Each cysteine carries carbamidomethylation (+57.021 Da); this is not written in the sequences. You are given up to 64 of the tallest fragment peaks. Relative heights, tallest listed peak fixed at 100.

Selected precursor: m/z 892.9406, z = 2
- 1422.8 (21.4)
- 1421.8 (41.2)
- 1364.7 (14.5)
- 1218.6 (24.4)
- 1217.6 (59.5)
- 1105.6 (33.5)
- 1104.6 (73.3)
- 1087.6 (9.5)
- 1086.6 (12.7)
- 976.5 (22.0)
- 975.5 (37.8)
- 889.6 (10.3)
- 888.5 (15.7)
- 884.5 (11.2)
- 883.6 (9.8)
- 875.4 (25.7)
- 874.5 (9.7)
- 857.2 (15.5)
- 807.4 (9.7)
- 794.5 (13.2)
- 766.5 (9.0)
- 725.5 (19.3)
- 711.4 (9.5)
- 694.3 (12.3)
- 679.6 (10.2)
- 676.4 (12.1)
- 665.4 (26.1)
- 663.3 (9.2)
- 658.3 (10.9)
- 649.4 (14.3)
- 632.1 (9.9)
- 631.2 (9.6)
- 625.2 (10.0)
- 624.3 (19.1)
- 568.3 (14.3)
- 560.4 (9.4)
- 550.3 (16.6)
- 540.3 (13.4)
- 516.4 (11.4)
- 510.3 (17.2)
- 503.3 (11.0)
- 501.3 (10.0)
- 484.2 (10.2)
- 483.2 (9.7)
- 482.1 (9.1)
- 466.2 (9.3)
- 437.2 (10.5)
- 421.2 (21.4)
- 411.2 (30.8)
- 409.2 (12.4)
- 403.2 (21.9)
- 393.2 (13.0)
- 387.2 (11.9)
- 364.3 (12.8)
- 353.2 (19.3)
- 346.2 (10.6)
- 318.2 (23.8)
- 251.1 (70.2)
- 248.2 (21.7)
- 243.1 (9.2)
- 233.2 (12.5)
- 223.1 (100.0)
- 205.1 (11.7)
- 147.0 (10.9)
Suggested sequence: SYLGFIESYTNVYTK (99%)
Modifications: none; Elemental formula: C84H121N17O26; Calculated mass: 1783.8669 Da; Precursor mass error: -0.1 ppm; Matched intensity: 67%; Protein's organism: Trypanosoma brucei; Residues whose order the peaks leave open: S1-Y2
Fragment annotation:
  147.0 y1
  248.2 y2
  411.2 y3
  510.3 y4
  624.3 y5
  725.5 y6
  888.5 y7
  975.5 y8
  1104.6 y9
  1217.6 y10
  1364.7 y11
  1421.8 y12
  711.4 y12^2
  251.1 b2
  364.3 b3
  421.2 b4
  568.3 b5
  1086.6 y9-H2O
  233.2 b2-H2O
  346.2 b3-H2O
  403.2 b4-H2O
  550.3 b5-H2O
  223.1 a2
  540.3 a5
  393.2 a4 or y3-H2O
  625.2 y5 isotope
  889.6 y7 isotope
  976.5 y8 isotope
  1105.6 y9 isotope
  1218.6 y10 isotope
  1422.8 y12 isotope

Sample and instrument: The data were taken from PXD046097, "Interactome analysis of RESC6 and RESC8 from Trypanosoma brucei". Sampled organism(s): Trypanosoma brucei. Sample details: strain: procyclic form 29-13; material: mitochondrial extract; extract: streptavidin pulldown of biotinylated proteins; genotype: RESC6-TurboID, RESC14 RNAi. Proteolysis: trypsin. The peptide ions were fragmented by HCD; the mass spectrometer was Orbitrap Fusion Lumos. MS2 resolution: low (0.5 m/z tolerance).